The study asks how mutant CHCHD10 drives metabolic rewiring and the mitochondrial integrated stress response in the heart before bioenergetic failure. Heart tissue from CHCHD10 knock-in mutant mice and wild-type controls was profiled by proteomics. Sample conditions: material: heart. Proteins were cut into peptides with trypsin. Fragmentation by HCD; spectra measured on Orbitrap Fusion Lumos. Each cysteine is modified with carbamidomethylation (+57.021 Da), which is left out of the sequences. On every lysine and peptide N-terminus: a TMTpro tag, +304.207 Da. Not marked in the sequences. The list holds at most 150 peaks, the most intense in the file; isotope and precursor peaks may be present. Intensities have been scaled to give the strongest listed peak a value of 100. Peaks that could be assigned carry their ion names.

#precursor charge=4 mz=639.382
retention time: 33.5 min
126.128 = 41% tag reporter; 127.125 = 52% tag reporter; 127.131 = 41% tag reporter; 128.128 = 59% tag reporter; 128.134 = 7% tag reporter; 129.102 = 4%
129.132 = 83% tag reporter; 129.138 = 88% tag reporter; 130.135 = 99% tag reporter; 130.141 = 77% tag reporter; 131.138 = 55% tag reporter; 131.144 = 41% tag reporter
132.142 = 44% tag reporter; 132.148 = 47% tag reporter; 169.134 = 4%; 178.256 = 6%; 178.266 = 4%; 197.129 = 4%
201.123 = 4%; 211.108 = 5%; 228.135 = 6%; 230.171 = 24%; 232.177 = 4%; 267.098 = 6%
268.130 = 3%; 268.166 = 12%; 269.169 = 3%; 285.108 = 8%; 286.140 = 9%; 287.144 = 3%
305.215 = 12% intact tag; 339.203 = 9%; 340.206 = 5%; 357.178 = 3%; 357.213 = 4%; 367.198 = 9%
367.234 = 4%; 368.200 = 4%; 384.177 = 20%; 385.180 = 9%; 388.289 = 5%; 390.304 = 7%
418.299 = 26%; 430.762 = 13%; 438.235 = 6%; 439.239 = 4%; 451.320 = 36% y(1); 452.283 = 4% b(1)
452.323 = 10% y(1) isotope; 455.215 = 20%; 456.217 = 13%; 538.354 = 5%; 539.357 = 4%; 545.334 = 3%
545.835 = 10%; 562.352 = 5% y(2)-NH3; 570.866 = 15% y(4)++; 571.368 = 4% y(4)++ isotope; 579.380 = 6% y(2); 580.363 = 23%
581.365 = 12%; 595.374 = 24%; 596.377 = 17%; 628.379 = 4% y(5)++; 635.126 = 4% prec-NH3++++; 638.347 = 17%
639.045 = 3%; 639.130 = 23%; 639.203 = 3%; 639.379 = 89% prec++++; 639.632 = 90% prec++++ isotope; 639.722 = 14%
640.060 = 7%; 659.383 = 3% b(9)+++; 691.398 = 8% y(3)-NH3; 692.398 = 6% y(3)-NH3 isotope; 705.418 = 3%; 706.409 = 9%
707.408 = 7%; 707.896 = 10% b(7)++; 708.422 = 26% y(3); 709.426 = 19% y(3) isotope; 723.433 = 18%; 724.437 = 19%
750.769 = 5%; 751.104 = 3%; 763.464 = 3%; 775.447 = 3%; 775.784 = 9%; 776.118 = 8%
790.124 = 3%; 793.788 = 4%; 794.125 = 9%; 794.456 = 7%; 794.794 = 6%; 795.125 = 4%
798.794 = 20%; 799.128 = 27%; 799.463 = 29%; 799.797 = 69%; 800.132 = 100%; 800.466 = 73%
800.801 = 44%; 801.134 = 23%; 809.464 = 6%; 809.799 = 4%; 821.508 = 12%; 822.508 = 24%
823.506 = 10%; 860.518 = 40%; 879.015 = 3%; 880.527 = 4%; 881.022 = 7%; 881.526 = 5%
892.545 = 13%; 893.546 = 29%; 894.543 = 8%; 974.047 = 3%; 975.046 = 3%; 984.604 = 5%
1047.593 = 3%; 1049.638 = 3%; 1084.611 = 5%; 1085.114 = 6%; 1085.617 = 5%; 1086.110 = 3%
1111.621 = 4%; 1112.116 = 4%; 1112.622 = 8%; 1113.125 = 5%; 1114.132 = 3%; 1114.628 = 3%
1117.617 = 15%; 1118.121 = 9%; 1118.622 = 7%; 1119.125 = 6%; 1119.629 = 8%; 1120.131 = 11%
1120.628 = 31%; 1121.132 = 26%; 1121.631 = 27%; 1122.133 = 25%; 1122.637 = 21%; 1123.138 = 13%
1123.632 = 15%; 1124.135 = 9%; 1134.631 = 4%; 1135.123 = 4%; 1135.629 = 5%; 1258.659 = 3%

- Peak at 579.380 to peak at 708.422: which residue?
  They sit 129.042 apart, and that matches glutamate (E) (residue mass 129.043).

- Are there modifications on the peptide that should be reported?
  No, nothing to report.

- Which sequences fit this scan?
  FADTQKDKEQK - near certain